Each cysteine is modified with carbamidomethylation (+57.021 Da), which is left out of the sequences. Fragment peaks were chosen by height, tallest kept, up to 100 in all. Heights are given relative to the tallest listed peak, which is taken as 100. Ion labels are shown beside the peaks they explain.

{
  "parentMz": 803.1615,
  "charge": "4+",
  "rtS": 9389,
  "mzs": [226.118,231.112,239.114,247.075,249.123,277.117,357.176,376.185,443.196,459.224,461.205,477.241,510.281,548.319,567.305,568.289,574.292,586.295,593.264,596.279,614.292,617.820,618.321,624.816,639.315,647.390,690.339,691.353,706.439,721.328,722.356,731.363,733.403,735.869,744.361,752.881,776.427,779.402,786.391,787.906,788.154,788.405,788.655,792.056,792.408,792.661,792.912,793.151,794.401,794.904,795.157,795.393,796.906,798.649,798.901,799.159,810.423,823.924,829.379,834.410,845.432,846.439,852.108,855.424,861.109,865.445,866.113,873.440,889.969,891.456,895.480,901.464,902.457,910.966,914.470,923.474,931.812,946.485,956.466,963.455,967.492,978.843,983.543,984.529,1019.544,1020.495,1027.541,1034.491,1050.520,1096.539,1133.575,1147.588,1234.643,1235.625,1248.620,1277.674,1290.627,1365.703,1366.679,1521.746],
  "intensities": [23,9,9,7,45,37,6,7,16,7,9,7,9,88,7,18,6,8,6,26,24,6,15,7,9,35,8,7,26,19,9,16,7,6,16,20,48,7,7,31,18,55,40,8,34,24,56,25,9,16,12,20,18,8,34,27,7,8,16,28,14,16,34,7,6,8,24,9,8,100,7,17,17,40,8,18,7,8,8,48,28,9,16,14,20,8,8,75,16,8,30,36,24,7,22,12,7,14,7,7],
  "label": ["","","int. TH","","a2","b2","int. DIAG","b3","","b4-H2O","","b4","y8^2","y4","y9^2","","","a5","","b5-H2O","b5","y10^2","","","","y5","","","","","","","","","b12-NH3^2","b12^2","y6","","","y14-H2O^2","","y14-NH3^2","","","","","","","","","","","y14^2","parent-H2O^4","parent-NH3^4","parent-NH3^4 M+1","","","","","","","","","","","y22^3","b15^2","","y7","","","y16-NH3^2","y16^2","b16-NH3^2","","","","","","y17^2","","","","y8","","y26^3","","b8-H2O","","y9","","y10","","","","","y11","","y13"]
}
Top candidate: EFVTHPK(+43.01)WAHLDIAGVMTNKDEVPYLR, probability 0.60 or (+43.01)-EFVTHPKWAHLDIAGVMTNKDEVPYLR, probability 0.40
From protein: Cytosol aminopeptidase (LAP3, P28838)

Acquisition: The sample derives from Homo sapiens. The sample: strain: LoVo. Protease used: trypsin. Fragmentation mode: HCD.